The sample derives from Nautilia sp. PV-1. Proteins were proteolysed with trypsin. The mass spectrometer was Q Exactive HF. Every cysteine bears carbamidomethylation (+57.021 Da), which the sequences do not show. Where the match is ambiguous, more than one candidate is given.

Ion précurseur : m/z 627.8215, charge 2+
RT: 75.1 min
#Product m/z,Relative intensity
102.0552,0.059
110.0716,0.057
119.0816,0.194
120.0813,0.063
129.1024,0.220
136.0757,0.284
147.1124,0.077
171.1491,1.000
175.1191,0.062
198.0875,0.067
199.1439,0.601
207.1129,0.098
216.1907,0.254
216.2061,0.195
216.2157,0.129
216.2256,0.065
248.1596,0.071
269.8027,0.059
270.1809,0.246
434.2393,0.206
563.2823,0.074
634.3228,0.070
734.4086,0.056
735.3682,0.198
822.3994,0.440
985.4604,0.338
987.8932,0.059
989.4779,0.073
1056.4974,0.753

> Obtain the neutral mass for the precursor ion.
First m/z − 1.00728, then × 2: 1253.628 Da.

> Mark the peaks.
102.0552 immonium E | 129.1024 y(1)-18 | 136.0757 immonium Y | 147.1124 y(1) | 171.1491 a(2) | 199.1439 b(2) | 248.1596 y(2) | 270.1809 b(3) | 434.2393 y(3) | 563.2823 y(4) | 634.3228 y(5) | 735.3682 y(6) | 822.3994 y(7) | 985.4604 y(8) | 989.4779 b(9)-18 | 1056.4974 y(9)

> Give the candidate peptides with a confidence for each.
#1 VVAYSTAEWTK (prob. 0.99)